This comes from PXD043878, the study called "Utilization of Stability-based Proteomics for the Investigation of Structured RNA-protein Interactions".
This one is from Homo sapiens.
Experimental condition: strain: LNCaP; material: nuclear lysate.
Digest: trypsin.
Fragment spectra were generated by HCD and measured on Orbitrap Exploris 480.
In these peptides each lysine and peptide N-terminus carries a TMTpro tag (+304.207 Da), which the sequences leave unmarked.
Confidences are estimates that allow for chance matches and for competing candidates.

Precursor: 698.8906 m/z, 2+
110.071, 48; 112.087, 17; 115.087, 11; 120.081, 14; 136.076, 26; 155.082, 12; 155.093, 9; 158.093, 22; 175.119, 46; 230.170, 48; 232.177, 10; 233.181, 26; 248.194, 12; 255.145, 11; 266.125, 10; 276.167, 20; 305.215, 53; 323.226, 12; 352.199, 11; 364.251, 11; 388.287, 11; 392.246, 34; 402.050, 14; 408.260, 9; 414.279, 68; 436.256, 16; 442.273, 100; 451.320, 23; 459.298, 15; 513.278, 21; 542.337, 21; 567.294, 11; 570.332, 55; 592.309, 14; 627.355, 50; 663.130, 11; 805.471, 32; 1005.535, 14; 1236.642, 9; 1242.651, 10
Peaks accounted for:
mz,ion
451.320,y1
805.471,y4
1005.535,y6
392.246,b1
592.309,b3
364.251,a1
305.215,cleaved tag
Leading candidate: SPCPQEK [85%]
Molecular formula: C48[13C]14H103N11[15N]4O18S
Precursor mass error: -0.8 ppm
Share of listed intensity explained: 19%
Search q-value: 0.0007
From protein: Serine/arginine repetitive matrix protein 2 (SRRM2, Q9UQ35)
Position in protein: 1014-1020